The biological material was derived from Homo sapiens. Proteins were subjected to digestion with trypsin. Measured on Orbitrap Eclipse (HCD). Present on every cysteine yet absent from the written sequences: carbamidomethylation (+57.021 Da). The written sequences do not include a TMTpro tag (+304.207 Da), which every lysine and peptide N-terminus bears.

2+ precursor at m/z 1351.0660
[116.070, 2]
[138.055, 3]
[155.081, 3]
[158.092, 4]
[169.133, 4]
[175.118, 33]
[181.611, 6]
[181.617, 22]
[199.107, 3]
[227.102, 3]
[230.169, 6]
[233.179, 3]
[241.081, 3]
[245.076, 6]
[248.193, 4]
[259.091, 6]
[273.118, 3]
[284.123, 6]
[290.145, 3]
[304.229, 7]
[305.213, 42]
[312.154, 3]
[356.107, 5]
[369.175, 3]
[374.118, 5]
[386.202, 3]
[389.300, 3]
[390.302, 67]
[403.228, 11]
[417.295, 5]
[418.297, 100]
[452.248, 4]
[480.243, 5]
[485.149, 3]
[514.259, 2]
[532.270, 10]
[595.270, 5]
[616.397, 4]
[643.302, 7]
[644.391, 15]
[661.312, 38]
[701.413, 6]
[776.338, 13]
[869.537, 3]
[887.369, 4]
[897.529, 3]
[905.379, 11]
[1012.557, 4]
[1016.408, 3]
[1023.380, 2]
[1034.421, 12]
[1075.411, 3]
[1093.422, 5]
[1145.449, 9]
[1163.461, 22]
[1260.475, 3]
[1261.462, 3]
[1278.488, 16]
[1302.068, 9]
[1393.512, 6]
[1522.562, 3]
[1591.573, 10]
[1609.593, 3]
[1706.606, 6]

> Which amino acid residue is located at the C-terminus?
It is arginine (R).

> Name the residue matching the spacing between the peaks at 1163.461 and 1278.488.
A difference of 115.027 is observed; it matches aspartate (D), residue mass 115.027.

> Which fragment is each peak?
175.118 = y1, 290.145 = y2, 403.228 = y3, 532.270 = y4, 661.312 = y5, 776.338 = y6, 905.379 = y7, 1034.421 = y8, 1163.461 = y9, 1278.488 = y10, 1393.512 = y11, 1522.562 = y12, 418.297 = b1, 644.391 = b3, 701.413 = b4, 897.529 = b6, 1012.557 = b7, 158.092 = y1-17, 273.118 = y2-17, 386.202 = y3-17, 514.259 = y4-18, 643.302 = y5-18, 887.369 = y7-18, 1016.408 = y8-18, 1145.449 = y9-18, 1260.475 = y10-18, 1261.462 = y10-17, 1591.573 = y13-98, 1706.606 = y14-98, 1093.422 = y19-98(2+), 390.302 = a1, 616.397 = a3, 869.537 = a6, 1302.068 = p-98(2+), 155.081 = int GP, 199.107 = int PE-28, 227.102 = int PE, 241.081 = int EE-18, 245.076 = int ED, 259.091 = int EE, 284.123 = int PEG, 312.154 = int PVD, 356.107 = int DEE-18, 369.175 = int GPVD, 374.118 = int DEE, 480.243 = int PEGPV, 595.270 = int PEGPVD, 305.213 = intact tag

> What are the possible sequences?
LPEGPVDS[+79.9663]EDDEEEDEEIDR (confidence 99%)

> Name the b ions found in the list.
b1, b3, b4, b6 and b7.